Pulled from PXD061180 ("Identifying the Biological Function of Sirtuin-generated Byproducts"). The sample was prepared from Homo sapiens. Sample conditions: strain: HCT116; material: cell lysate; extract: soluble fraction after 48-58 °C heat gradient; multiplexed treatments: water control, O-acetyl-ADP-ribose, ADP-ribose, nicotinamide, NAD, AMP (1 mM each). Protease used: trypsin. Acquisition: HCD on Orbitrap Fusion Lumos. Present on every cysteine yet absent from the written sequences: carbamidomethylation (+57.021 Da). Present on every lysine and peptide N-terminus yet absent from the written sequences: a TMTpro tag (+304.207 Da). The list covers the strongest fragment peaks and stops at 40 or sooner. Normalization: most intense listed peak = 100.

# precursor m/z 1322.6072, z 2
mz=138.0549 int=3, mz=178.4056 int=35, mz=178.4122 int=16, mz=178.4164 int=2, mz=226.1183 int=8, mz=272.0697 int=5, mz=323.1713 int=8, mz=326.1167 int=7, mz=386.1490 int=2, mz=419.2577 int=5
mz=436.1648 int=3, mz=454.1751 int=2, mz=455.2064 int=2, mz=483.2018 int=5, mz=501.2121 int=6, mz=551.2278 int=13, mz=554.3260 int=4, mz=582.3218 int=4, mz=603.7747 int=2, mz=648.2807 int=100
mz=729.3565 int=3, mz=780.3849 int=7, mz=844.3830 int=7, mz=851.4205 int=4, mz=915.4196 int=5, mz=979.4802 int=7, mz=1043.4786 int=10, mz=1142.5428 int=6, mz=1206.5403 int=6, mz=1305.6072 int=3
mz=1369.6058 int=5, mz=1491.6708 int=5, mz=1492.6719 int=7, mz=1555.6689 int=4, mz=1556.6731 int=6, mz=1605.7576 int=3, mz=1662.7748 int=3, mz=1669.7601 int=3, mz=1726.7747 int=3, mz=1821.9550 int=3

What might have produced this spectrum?
1. NYM(+15.99)DAQYYGEIGIGTPPQCF | very strong

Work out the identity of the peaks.
226.1183  internal PQ
323.1713  internal PPQ
326.1167  y2
386.1490  internal PQC
419.2577  b1
436.1648  y3-18
454.1751  y3
483.2018  internal PPQC
551.2278  y4
554.3260  a2
582.3218  b2
648.2807  y5
729.3565  b3
780.3849  b4-64
844.3830  b4
851.4205  b5-64
915.4196  b5
979.4802  b6-64
1043.4786  b6
1142.5428  b7-64
1206.5403  b7
1305.6072  b8-64
1369.6058  b8
1491.6708  b10-64
1492.6719  b10-64 13C
1555.6689  b10
1556.6731  b10 13C

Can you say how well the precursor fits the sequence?
The error is +2.0 ppm, given a calculated m/z of 1322.6046.

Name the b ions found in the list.
b1, b2, b3, b4, b5, b6, b7, b8 and b10.

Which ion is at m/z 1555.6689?
For m/z 1555.6689, the assignment is b10: the first 10 residues (NYMDAQYYGE), charge 1+.